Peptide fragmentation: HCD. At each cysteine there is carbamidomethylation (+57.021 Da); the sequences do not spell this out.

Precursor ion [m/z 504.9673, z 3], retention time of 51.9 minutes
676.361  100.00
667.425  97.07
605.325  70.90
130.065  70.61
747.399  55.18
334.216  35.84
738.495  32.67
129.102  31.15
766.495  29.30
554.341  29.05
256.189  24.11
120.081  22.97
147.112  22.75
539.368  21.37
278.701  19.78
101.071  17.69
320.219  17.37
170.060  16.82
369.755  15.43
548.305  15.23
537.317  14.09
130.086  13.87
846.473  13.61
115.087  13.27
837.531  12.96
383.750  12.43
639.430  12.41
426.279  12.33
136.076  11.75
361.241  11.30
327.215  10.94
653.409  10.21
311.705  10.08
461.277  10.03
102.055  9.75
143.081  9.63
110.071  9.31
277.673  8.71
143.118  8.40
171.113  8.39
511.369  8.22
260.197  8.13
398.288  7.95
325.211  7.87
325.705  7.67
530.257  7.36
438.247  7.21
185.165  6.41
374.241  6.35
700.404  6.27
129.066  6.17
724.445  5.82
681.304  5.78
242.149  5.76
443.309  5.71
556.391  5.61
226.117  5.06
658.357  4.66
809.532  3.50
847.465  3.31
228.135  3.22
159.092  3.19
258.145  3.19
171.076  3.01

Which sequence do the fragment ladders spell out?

The precursor has m/z 504.9673 and charge 3+, which gives a neutral mass of 1511.880 Da.

Take water plus a proton (19.018) as the start and read the y series from the C-terminus:
y1 147.112: +128.094 = K
y2 260.197: +113.085 = L/I
y3 374.241: +114.044 = N
y4 461.277: +87.036 = S
y5 548.305: +87.028 = S
y6 605.325: +57.020 = G
y7 676.361: +71.036 = A
y8 747.399: +71.038 = A
y9 846.473: +99.074 = V
MH+ - last y ion: 666.41 = residues not identified by this step

b series (read from the N-terminus; start 1.007, a proton):
b2 171.113: +170.106 = possibly A + V, or G + L/I
b3 327.215: +156.102 = R
b4 426.279: +99.064 = V
b5 539.368: +113.089 = L/I
b6 667.425: +128.057 = Q
b7 766.495: +99.070 = V
b8 837.531: +71.036 = A

The steps fix {170.106}RVLQVAAGSSNLK, where a mass stands for residues that they leave open. Leu and Ile weigh the same, so both are written L.

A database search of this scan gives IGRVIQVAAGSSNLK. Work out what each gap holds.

170.106 = IG (calculated 170.106)
The peptide's calculated mass is 1511.878 Da.

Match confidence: 99%
Fragment assignments:
101.071	immonium Q
115.087	int. AA-28
129.066	int. AG
129.102	y1-18
130.086	y1-17
143.081	int. AA
143.118	a2
147.112	y1
171.113	b2
228.135	int. QV
242.149	int. IQ
260.197	y2
325.211	b6-18(2+)
325.705	b6-17(2+)
327.215	b3
334.216	b6(2+)
374.241	y3
383.750	b7(2+)
398.288	a4
426.279	b4
461.277	y4
511.369	a5
539.368	b5
548.305	y5
605.325	y6
639.430	a6
658.357	y7-18
667.425	b6
676.361	y7
700.404	y14(2+)
738.495	a7
747.399	y8
766.495	b7
809.532	a8
837.531	b8
846.473	y9